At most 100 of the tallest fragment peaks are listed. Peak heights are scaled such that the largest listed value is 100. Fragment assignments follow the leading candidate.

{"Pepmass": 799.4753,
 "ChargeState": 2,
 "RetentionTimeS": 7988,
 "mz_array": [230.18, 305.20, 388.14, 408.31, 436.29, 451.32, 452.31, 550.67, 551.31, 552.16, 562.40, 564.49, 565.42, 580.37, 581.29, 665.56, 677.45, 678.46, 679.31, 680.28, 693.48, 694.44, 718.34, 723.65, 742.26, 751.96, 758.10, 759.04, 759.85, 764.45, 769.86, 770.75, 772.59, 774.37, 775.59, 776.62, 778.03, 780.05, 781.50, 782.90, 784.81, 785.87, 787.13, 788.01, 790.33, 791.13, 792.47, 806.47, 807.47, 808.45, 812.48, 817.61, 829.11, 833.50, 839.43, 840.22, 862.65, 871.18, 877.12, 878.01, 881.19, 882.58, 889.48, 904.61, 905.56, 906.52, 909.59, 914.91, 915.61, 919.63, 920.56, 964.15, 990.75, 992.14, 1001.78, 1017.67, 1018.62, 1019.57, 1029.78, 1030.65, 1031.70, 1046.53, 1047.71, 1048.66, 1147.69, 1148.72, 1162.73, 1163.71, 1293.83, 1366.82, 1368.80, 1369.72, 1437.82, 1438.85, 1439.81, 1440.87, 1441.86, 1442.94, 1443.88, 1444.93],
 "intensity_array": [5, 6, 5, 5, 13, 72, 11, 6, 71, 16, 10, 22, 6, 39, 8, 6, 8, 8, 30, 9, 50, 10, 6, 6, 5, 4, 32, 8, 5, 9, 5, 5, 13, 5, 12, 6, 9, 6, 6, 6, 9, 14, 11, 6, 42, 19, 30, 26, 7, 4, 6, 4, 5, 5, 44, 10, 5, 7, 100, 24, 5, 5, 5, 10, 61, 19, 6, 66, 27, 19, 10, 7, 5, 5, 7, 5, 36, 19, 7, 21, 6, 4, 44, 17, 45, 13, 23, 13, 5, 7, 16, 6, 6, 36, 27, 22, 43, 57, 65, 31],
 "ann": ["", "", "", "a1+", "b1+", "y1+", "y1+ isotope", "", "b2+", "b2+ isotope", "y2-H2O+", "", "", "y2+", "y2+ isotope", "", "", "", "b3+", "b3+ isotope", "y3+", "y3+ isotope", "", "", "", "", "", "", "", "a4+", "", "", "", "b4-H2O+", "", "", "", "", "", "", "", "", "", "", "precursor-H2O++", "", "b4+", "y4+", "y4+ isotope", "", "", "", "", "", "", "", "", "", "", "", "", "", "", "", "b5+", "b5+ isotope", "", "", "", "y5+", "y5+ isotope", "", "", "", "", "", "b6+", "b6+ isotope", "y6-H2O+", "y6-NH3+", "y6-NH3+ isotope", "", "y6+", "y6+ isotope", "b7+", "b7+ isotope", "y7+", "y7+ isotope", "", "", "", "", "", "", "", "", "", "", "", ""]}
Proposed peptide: (+304.21)-MDQLLLEK(+304.21), confident
Formula: C59[13C]14H126N12[15N]4O20S
Theoretical neutral mass: 1596.9406 Da
Matched intensity: 46%
Cleavages seen: 7 of 7
Protein match: Golgin subfamily B member 1 (GOLGB1, Q14789)
Taxon: Homo sapiens
Neutral mass: 1596.936 Da

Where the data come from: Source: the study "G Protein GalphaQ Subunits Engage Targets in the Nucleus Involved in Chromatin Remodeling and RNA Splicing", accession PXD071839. The sample under study is from Homo sapiens. Experimental condition: strain: HEK293A; material: cells; extract: streptavidin pulldown of biotinylated proteins; multiplexed conditions: Galphaq(Q209L)-TurboID, Galphaq(wild type)-TurboID, TurboID-CaaX control. Digest: trypsin. The peptide ions were fragmented by CID; the mass spectrometer was Orbitrap Fusion. Fragment tolerance: 0.5 m/z.